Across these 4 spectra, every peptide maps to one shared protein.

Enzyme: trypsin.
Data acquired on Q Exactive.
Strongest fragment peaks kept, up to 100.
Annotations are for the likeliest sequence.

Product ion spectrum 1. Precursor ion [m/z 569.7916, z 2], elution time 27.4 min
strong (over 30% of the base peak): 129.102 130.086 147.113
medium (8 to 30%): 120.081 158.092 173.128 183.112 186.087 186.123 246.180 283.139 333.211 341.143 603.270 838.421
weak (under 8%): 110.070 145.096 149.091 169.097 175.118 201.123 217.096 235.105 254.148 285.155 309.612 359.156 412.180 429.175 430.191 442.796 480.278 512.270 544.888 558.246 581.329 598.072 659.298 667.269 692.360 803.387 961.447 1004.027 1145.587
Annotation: y1+ = 147.113, y2+ = 246.180, y3+ = 333.211, y4+ = 480.278, y5+ = 581.329, y7+ = 838.421, y9++ = 512.270, b4+ = 430.191, b5+ = 558.246, b6+ = 659.298, y1-H2O+ = 129.102, y1-NH3+ = 130.086, y6-NH3+ = 692.360, b3-H2O+ = 283.139, b4-H2O+ = 412.180, internal-GK = 186.123, internal-FS-H2O = 217.096, internal-FS = 235.105, internal-EQT-H2O = 341.143, internal-EQT = 359.156, F immonium = 120.081
What it could be:
  DGKEQTFSVK (0.99)

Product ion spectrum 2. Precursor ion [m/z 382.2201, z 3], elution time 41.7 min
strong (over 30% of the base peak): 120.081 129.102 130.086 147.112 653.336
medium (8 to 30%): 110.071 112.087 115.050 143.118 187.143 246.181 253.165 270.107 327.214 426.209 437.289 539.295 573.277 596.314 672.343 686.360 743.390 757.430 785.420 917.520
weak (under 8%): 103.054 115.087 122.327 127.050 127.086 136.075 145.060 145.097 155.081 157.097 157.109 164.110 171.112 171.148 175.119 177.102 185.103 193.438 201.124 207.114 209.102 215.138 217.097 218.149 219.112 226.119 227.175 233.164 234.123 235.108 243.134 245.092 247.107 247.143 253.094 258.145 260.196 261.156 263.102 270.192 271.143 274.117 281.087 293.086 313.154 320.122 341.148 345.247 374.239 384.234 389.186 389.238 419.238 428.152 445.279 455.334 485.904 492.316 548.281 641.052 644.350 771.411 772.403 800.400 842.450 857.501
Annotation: y1+ = 147.112, y2+ = 246.181, y3+ = 345.247, y4+ = 492.316, y8+ = 917.520, b2+ = 115.050, b4+ = 384.234, b7+ = 653.336, b8+ = 800.400, y1-H2O+ = 129.102, y1-NH3+ = 130.086, a8+ = 772.403, internal-PGD = 270.107, internal-GDF = 320.122, internal-GIR = 327.214, internal-RPGD = 426.209, R-NH3 immonium = 112.087, F immonium = 120.081
What it could be:
  GGIRPGDFVVK (0.99)

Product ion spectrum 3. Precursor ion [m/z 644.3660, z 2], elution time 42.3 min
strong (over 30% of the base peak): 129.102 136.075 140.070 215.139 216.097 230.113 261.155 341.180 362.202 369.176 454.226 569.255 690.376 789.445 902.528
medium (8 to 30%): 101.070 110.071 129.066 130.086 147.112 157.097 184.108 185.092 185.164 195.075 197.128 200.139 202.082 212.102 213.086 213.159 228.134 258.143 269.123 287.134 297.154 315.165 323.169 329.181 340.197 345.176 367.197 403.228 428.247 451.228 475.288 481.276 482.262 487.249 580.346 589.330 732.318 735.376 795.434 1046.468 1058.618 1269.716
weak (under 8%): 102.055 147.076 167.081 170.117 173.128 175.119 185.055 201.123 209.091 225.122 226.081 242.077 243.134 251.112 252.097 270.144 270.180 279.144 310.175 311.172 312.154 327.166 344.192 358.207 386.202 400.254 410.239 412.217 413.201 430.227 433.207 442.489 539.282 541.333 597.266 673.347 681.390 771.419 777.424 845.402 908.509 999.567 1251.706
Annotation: y1+ = 147.112, y2+ = 261.155, y3+ = 362.202, y4+ = 475.288, y5+ = 589.330, y6+ = 690.376, y7+ = 789.445, y8+ = 902.528, y10+ = 1058.618, b2+ = 230.113, b3+ = 287.134, b4+ = 386.202, y1-H2O+ = 129.102, y1-NH3+ = 130.086, y3-H2O+ = 344.192, y3-NH3+ = 345.176, y6-NH3+ = 673.347, b2-H2O+ = 212.102, b2-NH3+ = 213.086, b3-H2O+ = 269.123, b4-NH3+ = 369.176, b5-H2O+ = 481.276, b5-NH3+ = 482.262, b7-H2O+ = 681.390, b8-H2O+ = 795.434, b9-H2O+ = 908.509, a1+ = 101.070, a4+ = 358.207, internal-TGV = 258.143, internal-GVL = 270.180, internal-VTN-H2O = 297.154, internal-TNI-H2O = 311.172, internal-VTN = 315.165, internal-TNI = 329.181, internal-LVTN = 428.247, internal-TNIT = 430.227
What it could be:
  QTGVLVTNITNK (0.99)
Looks chimeric with: EISNLYDSGYK (2+), giving b2+ = 243.134, y2+ = 310.175, y3+ = 367.197, y4+ = 454.226, y5+ = 569.255, y6+ = 732.318, y7+ = 845.402

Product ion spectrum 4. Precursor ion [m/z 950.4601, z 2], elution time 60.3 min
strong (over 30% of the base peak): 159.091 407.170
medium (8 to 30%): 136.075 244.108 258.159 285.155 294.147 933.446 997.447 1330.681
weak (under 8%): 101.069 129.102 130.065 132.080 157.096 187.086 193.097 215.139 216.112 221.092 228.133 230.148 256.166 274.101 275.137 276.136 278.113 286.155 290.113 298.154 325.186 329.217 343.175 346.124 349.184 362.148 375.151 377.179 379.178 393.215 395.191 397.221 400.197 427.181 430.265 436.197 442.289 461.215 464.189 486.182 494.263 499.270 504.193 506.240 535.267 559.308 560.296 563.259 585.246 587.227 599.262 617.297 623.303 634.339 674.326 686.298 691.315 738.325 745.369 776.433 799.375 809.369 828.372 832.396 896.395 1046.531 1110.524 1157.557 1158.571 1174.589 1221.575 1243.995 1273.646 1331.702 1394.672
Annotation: y2+ = 294.147, y3+ = 393.215, y4+ = 494.263, y5+ = 623.303, y6+ = 738.325, y7+ = 809.369, y8+ = 896.395, y9+ = 997.447, y10+ = 1110.524, y13+ = 1394.672, b2+ = 221.092, b3+ = 407.170, b4+ = 506.240, b5+ = 563.259, y1-H2O+ = 129.102, y2-CH4SO+ = 230.148, y2-H2O+ = 276.136, y3-CH4SO+ = 329.217, y4-CH4SO+ = 430.265, y5-CH4SO+ = 559.308, y7-CH4SO+ = 745.369, y8-CH4SO+ = 832.396, y9-CH4SO+ = 933.446, y10-CH4SO+ = 1046.531, y11-CH4SO+ = 1174.589, y11-NH3+ = 1221.575, y13-CH4SO+ = 1330.681, a2+ = 193.097, a3+ = 379.178, a5+ = 535.267, internal-VG = 157.096, internal-LT = 215.139, internal-GW-CO = 216.112, internal-VQ = 228.133, internal-GW = 244.108, internal-VGV = 256.166, internal-WV-CO = 258.159, internal-SAD = 274.101, internal-GVQ = 285.155, internal-WV = 286.155, internal-GWV = 343.175, internal-DET = 346.124, internal-TSAD = 375.151, internal-GWVG = 400.197, Q immonium = 101.069, Y immonium = 136.075, W immonium = 159.091
What it could be:
  YGWVGVQLTSADETVM[Oxidation]K (0.99)

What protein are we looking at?
Peptidase Do (HMPREF9195_00535, A0AA87NSB3, Treponema medium).

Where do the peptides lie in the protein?
YGWVGVQLTSADETVMK (303-319), GGIRPGDFVVK (343-353), DGKEQTFSVK (385-394), QTGVLVTNITNK (432-443).

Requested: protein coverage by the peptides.
Together they cover 50 out of 500 residues (10%).